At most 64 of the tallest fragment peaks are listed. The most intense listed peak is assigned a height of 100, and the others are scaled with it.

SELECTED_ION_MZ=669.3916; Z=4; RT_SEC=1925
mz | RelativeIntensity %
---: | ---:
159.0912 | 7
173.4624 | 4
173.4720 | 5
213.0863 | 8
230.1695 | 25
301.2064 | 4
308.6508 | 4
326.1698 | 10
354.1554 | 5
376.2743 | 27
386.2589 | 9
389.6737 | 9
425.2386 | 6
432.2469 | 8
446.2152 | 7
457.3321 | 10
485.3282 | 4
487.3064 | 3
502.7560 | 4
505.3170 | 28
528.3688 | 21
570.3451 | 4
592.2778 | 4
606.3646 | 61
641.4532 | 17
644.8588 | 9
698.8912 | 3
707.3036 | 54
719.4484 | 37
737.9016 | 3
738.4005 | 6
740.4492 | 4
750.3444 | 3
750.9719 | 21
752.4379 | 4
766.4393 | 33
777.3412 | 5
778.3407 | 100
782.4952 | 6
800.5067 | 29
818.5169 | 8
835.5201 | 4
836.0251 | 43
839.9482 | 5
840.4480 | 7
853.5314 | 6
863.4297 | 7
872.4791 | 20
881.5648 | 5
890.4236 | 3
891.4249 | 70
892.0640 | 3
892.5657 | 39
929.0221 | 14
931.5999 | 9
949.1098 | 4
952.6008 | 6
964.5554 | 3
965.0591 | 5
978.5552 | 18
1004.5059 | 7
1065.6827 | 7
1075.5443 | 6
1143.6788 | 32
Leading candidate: [TMT6plex]-AMC[Carbamidomethyl]DAILAVK[TMT6plex]PDLVITEK[TMT6plex]
ID confidence: high, 99%
Error: -1.7 ppm
Measured neutral mass: 2673.537 Da
Order taken from the database: P11-D12
Peak identities:
778.3407 b5
891.4249 b6
606.3646 y3
707.3036 b4
836.0251 y11²⁺
892.5657 y12²⁺
719.4484 y4
766.4393 b10²⁺
1143.6788 y8
800.5067 y10²⁺
505.3170 y2
376.2743 y1
230.1695 whole tag
750.9719 y9²⁺
528.3688 AVK[TMT6plex] internal
872.4791 b12²⁺
978.5552 b14²⁺
641.4532 LAVK[TMT6plex] internal
929.0221 b13²⁺
326.1698 PDL internal
457.3321 VK[TMT6plex] internal
931.5999 y6
213.0863 PD internal
818.5169 y5
432.2469 b2
1004.5059 b7
863.4297 a6
1075.5443 b8
425.2386 PDLV internal
301.2064 b1
949.1098 y13²⁺
592.2778 b3
570.3451 K[TMT6plex]PD internal
487.3064 y2-H2O
750.3444 a5

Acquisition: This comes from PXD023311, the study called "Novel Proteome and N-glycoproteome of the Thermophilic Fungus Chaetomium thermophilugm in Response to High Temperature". The sample is from Thermochaetoides thermophila. The sample: strain: CGMCC 3.17990; material: mycelium; medium: CCM medium; time: 3 days growth; temperature: 30, 50 and 55 °C mixed in one TMT set; fraction: 13. The protease used was trypsin. The spectra come from Q Exactive Plus, and fragmentation was by HCD.